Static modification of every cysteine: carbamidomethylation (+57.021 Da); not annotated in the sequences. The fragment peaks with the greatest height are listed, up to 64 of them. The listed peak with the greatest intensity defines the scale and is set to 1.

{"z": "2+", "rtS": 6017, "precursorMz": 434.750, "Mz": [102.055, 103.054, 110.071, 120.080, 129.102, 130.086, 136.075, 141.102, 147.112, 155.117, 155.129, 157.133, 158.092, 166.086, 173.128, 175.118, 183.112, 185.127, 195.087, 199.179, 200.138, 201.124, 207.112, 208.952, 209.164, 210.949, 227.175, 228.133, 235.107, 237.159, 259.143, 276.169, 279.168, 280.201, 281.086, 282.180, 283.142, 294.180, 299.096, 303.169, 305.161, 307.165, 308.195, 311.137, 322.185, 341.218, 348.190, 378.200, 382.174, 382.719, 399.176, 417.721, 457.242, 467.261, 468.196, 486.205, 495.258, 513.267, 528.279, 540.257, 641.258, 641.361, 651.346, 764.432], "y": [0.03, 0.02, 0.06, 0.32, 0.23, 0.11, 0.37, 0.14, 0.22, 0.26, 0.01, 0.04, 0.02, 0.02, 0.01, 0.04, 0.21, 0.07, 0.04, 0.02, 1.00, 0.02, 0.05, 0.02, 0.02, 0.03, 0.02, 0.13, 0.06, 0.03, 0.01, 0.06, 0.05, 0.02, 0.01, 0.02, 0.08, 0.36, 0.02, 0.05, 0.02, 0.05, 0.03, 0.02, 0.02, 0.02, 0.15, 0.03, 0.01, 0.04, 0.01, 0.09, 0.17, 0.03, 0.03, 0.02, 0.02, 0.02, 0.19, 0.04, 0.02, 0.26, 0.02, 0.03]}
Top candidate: NILAYFK
P(correct): 0.98
Mods: none | Elemental formula: C43H65N9O10 | Calculated monoisotopic mass: 867.4854 Da | Explained intensity: 71% | Bond coverage: 5 of 6 | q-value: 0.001 | Measured neutral mass: 867.485 Da | Residues the ladder does not order: N1-I2
Peak assignments:
| m/z | ion |
|---|---|
| 147.11 | y1 |
| 294.18 | y2 |
| 457.24 | y3 |
| 528.28 | y4 |
| 641.36 | y5 |
| 228.13 | b2 |
| 341.22 | b3 |
| 129.10 | y1-H2O |
| 130.09 | y1-NH3 |
| 276.17 | y2-H2O |
| 200.14 | a2 |
| 157.13 | int LA-CO |
| 185.13 | int LA |
| 199.18 | int IL-CO |
| 207.11 | int AY-CO |
| 227.18 | int IL |
| 235.11 | int AY |
| 283.14 | int YF-CO |
| 311.14 | int YF |
| 348.19 | int LAY |
| 382.17 | int AYF |
| 495.26 | int LAYF |
| 120.08 | F immonium |
| 136.08 | Y immonium |

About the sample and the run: Proteins were subjected to digestion with trypsin. Instrument: Q Exactive; fragmentation: HCD.